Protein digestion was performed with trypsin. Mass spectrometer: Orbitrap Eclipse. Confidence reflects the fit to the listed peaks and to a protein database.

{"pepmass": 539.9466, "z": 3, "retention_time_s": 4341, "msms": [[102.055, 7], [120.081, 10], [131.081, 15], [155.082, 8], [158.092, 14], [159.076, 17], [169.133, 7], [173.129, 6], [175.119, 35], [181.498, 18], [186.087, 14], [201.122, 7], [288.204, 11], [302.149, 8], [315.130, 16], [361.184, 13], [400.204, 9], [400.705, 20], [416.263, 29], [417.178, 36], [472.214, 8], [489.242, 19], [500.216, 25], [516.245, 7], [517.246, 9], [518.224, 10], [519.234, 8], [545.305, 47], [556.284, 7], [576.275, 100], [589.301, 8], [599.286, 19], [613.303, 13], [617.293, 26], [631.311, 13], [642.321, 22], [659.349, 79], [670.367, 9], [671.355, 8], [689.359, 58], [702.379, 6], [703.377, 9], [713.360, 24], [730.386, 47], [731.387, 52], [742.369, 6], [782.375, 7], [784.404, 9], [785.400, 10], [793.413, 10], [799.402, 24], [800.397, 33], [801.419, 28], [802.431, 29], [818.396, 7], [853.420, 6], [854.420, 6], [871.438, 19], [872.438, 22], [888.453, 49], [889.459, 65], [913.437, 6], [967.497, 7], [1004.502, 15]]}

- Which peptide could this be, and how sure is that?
  VPGFDTISAANEQLR, confident, 99%

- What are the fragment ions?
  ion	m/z
y1 +R	175.12
y2 +L	288.20
y3 +Q	416.26
y4 +E	545.31
y5 +N	659.35
y7 +AA	801.42
b5	516.25
b6 +T	617.29
b7 +I	730.39
b9 +SA	888.45
y1-17	158.09
y5-17	642.32
y6-17	713.36
y7-17	784.40
y8-17	871.44
b6-18	599.29
b8-18	799.40
a2	169.13
a6	589.30
a7	702.38
internal-PGF	302.15
internal-ANE	315.13
internal-PGFD	417.18
internal-PGFDT	518.22
internal-PGFDTI	631.31
imm E	102.06
imm F	120.08

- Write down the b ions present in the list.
  b5, b6, b7 and b9.